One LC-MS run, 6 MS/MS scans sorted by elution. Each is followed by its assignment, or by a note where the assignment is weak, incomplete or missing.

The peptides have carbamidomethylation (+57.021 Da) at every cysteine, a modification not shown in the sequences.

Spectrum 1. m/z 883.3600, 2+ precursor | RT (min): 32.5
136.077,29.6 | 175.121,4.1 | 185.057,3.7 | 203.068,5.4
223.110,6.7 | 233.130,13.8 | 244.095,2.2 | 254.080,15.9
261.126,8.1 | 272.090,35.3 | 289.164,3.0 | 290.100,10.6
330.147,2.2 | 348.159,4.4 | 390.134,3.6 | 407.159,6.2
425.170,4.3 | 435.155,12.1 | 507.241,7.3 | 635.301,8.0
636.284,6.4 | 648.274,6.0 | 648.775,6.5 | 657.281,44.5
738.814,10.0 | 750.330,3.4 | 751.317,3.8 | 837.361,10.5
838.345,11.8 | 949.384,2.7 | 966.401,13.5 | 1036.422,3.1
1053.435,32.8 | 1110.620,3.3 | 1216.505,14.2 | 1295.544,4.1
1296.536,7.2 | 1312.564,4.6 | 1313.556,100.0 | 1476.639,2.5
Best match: DSSYPYSQSDQ[+0.9840]SMNR (prob. 0.75) or DSSYPYSQ[+0.9840]SDQSMNR (prob. 0.20)
Protein: BAG family molecular chaperone regulator 4 (BAG4, O95429)
Matched peaks under the best match:
m/z 175.12: y1
m/z 289.16: y2
m/z 507.24: y4
m/z 636.28: y5
m/z 751.32: y6
m/z 838.35: y7
m/z 966.40: y8
m/z 1053.44: y9
m/z 1216.51: y10
m/z 1313.56: y11
m/z 657.28: y11(2+)
m/z 738.81: y12(2+)
m/z 203.07: b2
m/z 290.10: b3
m/z 949.38: y8-17
m/z 1295.54: y11-18
m/z 1296.54: y11-17
m/z 648.27: y11-18(2+)
m/z 648.78: y11-17(2+)
m/z 185.06: b2-18
m/z 272.09: b3-18
m/z 435.16: b4-18
m/z 233.13: internal YP-28
m/z 261.13: internal YP
m/z 330.15: internal SYP-18
m/z 348.16: internal SYP
m/z 136.08: immonium Y

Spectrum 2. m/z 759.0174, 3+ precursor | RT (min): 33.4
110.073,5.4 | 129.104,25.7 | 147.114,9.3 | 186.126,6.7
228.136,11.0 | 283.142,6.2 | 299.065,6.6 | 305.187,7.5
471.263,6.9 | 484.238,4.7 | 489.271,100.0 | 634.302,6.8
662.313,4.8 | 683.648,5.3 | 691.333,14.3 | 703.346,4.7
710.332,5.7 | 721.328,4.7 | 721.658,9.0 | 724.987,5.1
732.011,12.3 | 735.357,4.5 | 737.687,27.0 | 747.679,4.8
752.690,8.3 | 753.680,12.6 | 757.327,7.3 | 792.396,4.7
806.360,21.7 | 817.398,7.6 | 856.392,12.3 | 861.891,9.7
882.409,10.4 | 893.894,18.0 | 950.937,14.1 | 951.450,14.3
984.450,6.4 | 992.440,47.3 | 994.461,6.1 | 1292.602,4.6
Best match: LNM[+15.9949]HMNVQNGKWDSDPSGTK (prob. 0.95)
Modifications: oxidation on M3; Molecular formula: C94H147N29O33S2; Intensity explained: 76%; Bonds covered: 13 of 19; Protein: Amyloid-beta precursor protein (APP, P05067)
Matched peaks:
m/z 147.11: y1
m/z 305.19: y3
m/z 489.27: y5
m/z 691.33: y7
m/z 806.36: y8
m/z 992.44: y9
m/z 710.33: y13(2+)
m/z 882.41: y16(2+)
m/z 950.94: y17(2+)
m/z 634.30: y17(3+)
m/z 721.33: y19(3+)
m/z 228.14: b2
m/z 757.33: b6
m/z 856.39: b7
m/z 984.45: b8
m/z 735.36: b12(2+)
m/z 893.89: b15(2+)
m/z 129.10: y1-18
m/z 471.26: y5-18
m/z 737.69: precursor-64(3+)
m/z 186.13: internal GK
m/z 110.07: immonium H
m/z 721.66: y19(3+) M+1

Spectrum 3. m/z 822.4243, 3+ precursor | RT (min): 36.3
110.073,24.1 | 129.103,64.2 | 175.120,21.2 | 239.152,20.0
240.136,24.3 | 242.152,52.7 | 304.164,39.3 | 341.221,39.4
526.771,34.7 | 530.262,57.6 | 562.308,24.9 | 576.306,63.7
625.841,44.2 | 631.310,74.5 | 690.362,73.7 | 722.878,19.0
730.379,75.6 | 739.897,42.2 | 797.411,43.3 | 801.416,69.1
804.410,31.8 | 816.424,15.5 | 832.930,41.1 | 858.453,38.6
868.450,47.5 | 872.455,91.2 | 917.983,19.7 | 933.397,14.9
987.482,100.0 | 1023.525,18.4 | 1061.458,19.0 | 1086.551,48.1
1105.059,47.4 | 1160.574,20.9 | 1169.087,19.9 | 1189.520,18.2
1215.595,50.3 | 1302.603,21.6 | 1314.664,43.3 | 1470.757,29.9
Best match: KQYTSIHHGVVEVDAAVTPEER (prob. 0.99)
Modifications: none; Molecular formula: C107H169N31O36; Intensity explained: 87%; Bonds covered: 17 of 21; Protein: Amyloid-beta precursor protein (APP, P05067)
Matched peaks:
m/z 175.12: y1
m/z 304.16: y2
m/z 530.26: y4
m/z 631.31: y5
m/z 730.38: y6
m/z 801.42: y7
m/z 872.46: y8
m/z 987.48: y9
m/z 1086.55: y10
m/z 1215.60: y11
m/z 1314.66: y12
m/z 1470.76: y14
m/z 804.41: y15(2+)
m/z 1023.53: y19(2+)
m/z 1105.06: y20(2+)
m/z 1169.09: y21(2+)
m/z 858.45: b7
m/z 526.77: b9(2+)
m/z 576.31: b10(2+)
m/z 625.84: b11(2+)
m/z 690.36: b12(2+)
m/z 739.90: b13(2+)
m/z 797.41: b14(2+)
m/z 832.93: b15(2+)
m/z 868.45: b16(2+)
m/z 917.98: b17(2+)
m/z 1160.57: y21-17(2+)
m/z 239.15: b2-18
m/z 240.14: b2-17
m/z 816.42: precursor-18(3+)
m/z 242.15: internal AAV
m/z 110.07: immonium H

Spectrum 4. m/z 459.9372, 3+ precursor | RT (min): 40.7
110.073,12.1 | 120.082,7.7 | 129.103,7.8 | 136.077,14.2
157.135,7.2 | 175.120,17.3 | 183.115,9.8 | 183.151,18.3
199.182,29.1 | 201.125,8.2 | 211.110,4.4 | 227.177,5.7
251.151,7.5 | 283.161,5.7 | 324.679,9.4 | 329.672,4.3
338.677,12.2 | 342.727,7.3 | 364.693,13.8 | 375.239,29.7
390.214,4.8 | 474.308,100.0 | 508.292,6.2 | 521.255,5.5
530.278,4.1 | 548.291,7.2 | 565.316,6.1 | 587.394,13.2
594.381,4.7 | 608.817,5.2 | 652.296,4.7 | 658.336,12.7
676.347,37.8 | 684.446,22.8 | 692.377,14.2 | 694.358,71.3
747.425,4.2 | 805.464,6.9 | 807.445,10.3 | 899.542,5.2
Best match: [+42.0106]-SVLHSQPIVSIR (prob. 0.99)
Modifications: acetylation on the N-terminus; Molecular formula: C61H104N18O18; Intensity explained: 62%; Bonds covered: 6 of 11; Protein: Amyloid beta precursor protein binding family B member 2 (APBB2, Q92870)
Matched peaks:
m/z 175.12: y1
m/z 375.24: y3
m/z 474.31: y4
m/z 587.39: y5
m/z 684.45: y6
m/z 342.73: y6(2+)
m/z 899.54: y8
m/z 694.36: b6
m/z 211.11: b2-18
m/z 548.29: b5-18
m/z 676.35: b6-18
m/z 338.68: b6-18(2+)
m/z 201.13: a2
m/z 251.15: internal LH
m/z 110.07: immonium H

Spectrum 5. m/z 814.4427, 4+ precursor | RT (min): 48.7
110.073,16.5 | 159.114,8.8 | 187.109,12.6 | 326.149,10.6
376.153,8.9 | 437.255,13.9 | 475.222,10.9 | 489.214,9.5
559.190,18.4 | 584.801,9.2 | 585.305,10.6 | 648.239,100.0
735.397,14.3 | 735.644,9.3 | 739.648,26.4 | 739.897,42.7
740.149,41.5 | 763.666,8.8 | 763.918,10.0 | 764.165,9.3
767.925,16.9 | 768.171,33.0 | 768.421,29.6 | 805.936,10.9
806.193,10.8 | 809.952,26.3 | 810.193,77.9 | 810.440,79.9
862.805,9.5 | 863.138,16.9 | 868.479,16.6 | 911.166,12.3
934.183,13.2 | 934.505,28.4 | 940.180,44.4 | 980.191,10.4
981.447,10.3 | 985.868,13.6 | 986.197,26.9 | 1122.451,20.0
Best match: SVLHSQPIVSIRVWGVGRDNGRDFAYVAR (prob. 0.60) or other (prob. 0.40)
Matched peaks:
m/z 584.80: y10(2+)
m/z 868.48: y23(3+)
m/z 911.17: y24(3+)
m/z 940.18: y25(3+)
m/z 985.87: y26(3+)
m/z 739.65: y26(4+)
m/z 767.93: y27(4+)
m/z 187.11: b2
m/z 437.26: b4
m/z 159.11: a2
m/z 809.95: precursor-18(4+)
m/z 810.19: precursor-17(4+)
m/z 110.07: immonium H
m/z 585.31: y10(2+) M+1
m/z 739.90: y26(4+) M+1
m/z 740.15: y26(4+) M+2
m/z 768.17: y27(4+) M+1
m/z 768.42: y27(4+) M+2
m/z 810.44: precursor-17(4+) M+1
m/z 986.20: y26(3+) M+1

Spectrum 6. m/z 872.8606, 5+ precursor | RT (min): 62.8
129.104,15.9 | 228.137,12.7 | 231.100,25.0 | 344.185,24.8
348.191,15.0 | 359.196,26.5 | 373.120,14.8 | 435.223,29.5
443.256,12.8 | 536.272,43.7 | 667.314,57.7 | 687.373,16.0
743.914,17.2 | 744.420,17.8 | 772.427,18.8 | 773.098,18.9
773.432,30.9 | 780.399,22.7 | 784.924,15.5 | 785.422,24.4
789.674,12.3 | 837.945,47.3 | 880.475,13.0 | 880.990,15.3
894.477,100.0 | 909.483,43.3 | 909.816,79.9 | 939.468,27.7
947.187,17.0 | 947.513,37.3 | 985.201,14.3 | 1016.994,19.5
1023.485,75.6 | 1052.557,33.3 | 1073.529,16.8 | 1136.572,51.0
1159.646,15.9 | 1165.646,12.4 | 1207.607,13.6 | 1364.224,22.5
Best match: TELVQKFHVQYLGMLPVDKPVGMDILNSAIENLMTSSNK (prob. 0.90)
Modifications: none; Molecular formula: C193H315N49O59S3; Intensity explained: 57%; Bonds covered: 16 of 38; Protein: Amyloid beta precursor protein binding family B member 2 (APBB2, Q92870)
Matched peaks:
m/z 348.19: y3
m/z 435.22: y4
m/z 536.27: y5
m/z 667.31: y6
m/z 780.40: y7
m/z 1023.49: y9
m/z 1136.57: y10
m/z 1207.61: y11
m/z 231.10: b2
m/z 344.19: b3
m/z 443.26: b4
m/z 687.37: b11(2+)
m/z 743.91: b12(2+)
m/z 772.43: b13(2+)
m/z 837.95: b14(2+)
m/z 909.48: b24(3+)
m/z 129.10: y1-18
m/z 228.14: internal VQ
m/z 744.42: b12(2+) M+1
m/z 909.82: b24(3+) M+1

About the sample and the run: The sample under study is from Homo sapiens. Enzyme: trypsin. The spectra were recorded with HCD fragmentation.